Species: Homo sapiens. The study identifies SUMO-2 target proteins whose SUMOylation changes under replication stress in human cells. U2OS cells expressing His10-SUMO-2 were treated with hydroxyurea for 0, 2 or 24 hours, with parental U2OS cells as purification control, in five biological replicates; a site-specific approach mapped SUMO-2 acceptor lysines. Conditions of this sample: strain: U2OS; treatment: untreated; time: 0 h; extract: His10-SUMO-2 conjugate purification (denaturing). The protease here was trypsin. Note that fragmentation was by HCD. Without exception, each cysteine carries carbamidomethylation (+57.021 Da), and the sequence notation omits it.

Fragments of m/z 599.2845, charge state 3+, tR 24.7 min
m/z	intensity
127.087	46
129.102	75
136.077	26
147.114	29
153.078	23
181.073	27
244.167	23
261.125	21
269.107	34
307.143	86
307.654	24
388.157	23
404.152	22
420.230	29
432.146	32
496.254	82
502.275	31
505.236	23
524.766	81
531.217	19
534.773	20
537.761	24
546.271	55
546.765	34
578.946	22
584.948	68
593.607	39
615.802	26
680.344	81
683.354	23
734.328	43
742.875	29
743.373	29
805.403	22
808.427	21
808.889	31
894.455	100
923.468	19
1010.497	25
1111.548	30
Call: (carb)-HMHVHTSDKPYLCK - tentative; (carb)-HMHVHTSDKPYICK - tentative
The I/L forms fit the peaks equally well.
Observed mass: 1794.832 Da
Peak identities for the first candidate: 129.102: y1-H2O | 136.077: imm(Y) | 147.114: y1 | 153.078: a1 | 181.073: b1 | 307.143: y2 | 420.230: y3 | 505.236: internal MHVH | 593.607: prec-NH3+++ | 615.802: y10-H2O++ | 680.344: y5 | 742.875: y12++ | 743.373: y12++ isotope | 808.427: y6 | 923.468: y7 | 1010.497: y8 | 1111.548: y9